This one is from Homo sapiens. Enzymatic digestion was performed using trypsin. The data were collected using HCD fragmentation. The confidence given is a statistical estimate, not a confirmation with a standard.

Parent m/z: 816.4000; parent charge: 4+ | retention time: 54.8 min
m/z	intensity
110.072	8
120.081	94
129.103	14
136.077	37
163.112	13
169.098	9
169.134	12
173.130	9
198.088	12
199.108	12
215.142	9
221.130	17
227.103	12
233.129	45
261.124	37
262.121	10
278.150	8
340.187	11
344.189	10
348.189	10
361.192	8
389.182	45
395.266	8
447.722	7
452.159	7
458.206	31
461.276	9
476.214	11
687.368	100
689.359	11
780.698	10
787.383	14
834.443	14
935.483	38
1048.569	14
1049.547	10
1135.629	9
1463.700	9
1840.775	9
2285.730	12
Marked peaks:
110.072 → imm. H
120.081 → imm. F
129.103 → y1-H2O
136.077 → imm. Y
199.108 → internal PE-CO
215.142 → internal IT
227.103 → internal PE
233.129 → internal PY-CO
261.124 → internal PY
262.121 → b2
340.187 → internal PEL
344.189 → y6++
348.189 → y3
361.192 → b3
389.182 → internal PYQ
461.276 → y4
476.214 → internal PYQS
687.368 → y6
834.443 → y7
935.483 → y8
1048.569 → y9
Possible sequences:
1. FNVLHWHIVDDQ(+0.98)SFPYQSITFPELSNK - 40%
2. FNVLHWHIVDDQSFPYQ(+0.98)SITFPELSNK - 40%
3. FNVLHWHIVDDQSFPYQSITFPELSNK at M+1 - 10%
Taxon: Homo sapiens | Neutral mass: 3261.571 Da